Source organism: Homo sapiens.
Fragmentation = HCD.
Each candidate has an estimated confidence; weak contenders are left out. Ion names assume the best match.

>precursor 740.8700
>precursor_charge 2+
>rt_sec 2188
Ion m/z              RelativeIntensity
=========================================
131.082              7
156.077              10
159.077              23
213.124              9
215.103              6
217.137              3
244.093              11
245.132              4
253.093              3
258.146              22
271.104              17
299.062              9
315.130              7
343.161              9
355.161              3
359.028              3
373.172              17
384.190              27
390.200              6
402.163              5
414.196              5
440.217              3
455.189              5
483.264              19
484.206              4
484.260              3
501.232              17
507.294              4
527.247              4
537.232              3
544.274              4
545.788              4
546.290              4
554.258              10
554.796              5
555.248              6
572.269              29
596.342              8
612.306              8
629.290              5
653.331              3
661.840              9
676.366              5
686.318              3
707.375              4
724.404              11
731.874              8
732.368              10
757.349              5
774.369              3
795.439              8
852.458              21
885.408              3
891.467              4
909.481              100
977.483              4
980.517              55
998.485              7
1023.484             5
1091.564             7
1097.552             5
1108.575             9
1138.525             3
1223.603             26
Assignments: y1 +H 156.077 | y2 +D 271.104 | y3 +I 384.190 | y5 +IV 596.342 | y6 +Q 724.404 | y7 +A 795.439 | y8 +G 852.458 | y9 +G 909.481 | y10 +A 980.517 | y11 +Q 1108.575 | y11(2+) 554.796 | y12 +D 1223.603 | y12(2+) 612.306 | y13(2+) +V 661.840 | b2 +SA 159.077 | b3 +V 258.146 | b4 +D 373.172 | b5 +Q 501.232 | b6 +A 572.269 | b7 +G 629.290 | b8 +G 686.318 | b9 +A 757.349 | b10 +Q 885.408 | b11 +I 998.485 | b12 +V 1097.552 | y2-18 253.093 | y6-17 707.375 | y9-18 891.467 | y11-18(2+) 545.788 | y13-17(2+) 653.331 | b4-18 355.161 | b5-17 484.206 | b6-18 554.258 | b6-17 555.248 | a2 131.082 | a6 544.274 | parent-18(2+) 731.874 | parent-17(2+) 732.368 | int VD 215.103 | int DQ 244.093 | int DQA 315.130 | int VDQ 343.161 | int AVDQ 414.196 | y11-18(2+) M+1 546.290
Proposed peptide: SAVDQAGGAQIVIDH
Conf.: 0.90
PTMs: none
Calculated mass: 1479.7318 Da
Mass error: -4.3 ppm
Explained intensity: 84%
Backbone bonds with an ion: 13 of 14
From protein: Rap1 GTPase-GDP dissociation stimulator 1 (RAP1GDS1, P52306)
Taxon: Homo sapiens
Measured neutral mass: 1479.725 Da